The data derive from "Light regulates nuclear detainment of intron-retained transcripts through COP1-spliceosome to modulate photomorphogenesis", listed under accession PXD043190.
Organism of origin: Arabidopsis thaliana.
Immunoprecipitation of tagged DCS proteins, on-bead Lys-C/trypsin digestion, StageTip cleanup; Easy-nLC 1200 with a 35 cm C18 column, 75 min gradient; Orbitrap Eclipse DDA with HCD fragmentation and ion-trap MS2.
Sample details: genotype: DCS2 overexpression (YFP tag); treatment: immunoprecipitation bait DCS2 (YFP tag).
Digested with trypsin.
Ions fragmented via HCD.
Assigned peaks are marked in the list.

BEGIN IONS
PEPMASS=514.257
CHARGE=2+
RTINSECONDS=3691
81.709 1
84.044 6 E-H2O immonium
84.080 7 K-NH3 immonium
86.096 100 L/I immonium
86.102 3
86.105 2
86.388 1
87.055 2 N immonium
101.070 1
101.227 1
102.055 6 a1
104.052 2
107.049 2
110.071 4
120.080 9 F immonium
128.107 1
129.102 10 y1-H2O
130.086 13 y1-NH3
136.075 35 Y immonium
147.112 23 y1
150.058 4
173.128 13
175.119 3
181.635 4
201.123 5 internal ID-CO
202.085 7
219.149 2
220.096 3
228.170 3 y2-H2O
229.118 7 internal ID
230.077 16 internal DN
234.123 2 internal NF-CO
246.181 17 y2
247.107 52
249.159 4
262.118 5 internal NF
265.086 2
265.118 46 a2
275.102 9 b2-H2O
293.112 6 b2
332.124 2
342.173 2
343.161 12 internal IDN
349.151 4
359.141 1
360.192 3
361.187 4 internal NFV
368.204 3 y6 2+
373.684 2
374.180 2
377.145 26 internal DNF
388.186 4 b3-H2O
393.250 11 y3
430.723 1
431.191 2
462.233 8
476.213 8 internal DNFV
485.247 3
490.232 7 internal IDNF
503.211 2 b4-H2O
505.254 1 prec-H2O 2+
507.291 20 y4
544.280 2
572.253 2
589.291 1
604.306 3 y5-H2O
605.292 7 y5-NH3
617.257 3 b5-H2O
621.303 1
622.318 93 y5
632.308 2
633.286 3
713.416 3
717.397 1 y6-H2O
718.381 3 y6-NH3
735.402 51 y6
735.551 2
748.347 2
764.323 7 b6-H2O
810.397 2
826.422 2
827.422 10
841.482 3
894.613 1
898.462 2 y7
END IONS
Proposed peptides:
1. EYIDNFVK (99%)
PTMs: none
Calculated mass: 1026.5022 Da
Explained intensity: 77%
Bonds covered: 7 of 7
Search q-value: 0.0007
Neutral mass: 1026.499 Da
Stretches of unproven order: none